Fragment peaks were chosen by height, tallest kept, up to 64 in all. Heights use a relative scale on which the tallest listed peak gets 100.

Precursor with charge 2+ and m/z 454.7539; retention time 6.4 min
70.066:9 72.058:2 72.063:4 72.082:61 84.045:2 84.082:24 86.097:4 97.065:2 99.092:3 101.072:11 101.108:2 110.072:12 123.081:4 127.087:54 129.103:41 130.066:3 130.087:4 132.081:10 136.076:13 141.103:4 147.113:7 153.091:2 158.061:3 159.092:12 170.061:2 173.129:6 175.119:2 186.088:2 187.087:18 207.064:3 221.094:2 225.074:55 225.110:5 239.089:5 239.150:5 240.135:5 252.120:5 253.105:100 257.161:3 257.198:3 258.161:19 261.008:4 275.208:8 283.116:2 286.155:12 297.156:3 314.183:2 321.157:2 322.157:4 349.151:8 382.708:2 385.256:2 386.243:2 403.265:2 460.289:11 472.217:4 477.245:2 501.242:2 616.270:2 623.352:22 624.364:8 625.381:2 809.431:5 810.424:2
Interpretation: VWYGQKK
Probability correct: 99%
Also possible: nothing close
PTMs: none
Precursor error: +1.8 ppm
Cleavages seen: 6 of 6
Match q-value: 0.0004
Protein: Penicillin-binding protein activator LpoB (NITMOv2_3177, A0A0K2GF46)
Species: Nitrospira moscoviensis
Neutral mass: 907.493 Da
Peaks accounted for:
70.066 9 none
72.058 2 none
72.063 4 none
72.082 61 immonium V
84.045 2 immonium Q-NH3
84.082 24 immonium K-NH3
86.097 4 none
97.065 2 none
99.092 3 none
101.072 11 immonium Q
101.108 2 immonium K
110.072 12 none
123.081 4 none
127.087 54 none
129.103 41 y1-H2O
130.066 3 none
130.087 4 y1-NH3
132.081 10 none
136.076 13 immonium Y
141.103 4 none
147.113 7 y1
153.091 2 none
158.061 3 none
159.092 12 immonium W
170.061 2 none
173.129 6 none
175.119 2 none
186.088 2 none
187.087 18 none
207.064 3 none
221.094 2 none
225.074 55 none
225.110 5 none
239.089 5 none
239.150 5 none
240.135 5 none
252.120 5 none
253.105 100 none
257.161 3 none
257.198 3 y2-H2O
258.161 19 a2
261.008 4 none
275.208 8 y2
283.116 2 none
286.155 12 b2
297.156 3 none
314.183 2 GQK internal
321.157 2 none
322.157 4 none
349.151 8 YGQ internal
382.708 2 none
385.256 2 y3-H2O
386.243 2 y3-NH3
403.265 2 y3
460.289 11 y4
472.217 4 none
477.245 2 YGQK internal
501.242 2 none
616.270 2 none
623.352 22 y5
624.364 8 none
625.381 2 none
809.431 5 y6
810.424 2 none

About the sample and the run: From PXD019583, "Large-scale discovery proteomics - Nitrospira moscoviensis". Derived from Nitrospira moscoviensis. Experimental condition: strain: M-1; genome: NZ_CP011801.1; material: cells; medium: NOB mineral salts medium with nitrite; setting: membrane bioreactor, steady state; extract: membrane protein fraction (DDM solubilised). The digest was prepared with trypsin. MS instrument: Q Exactive.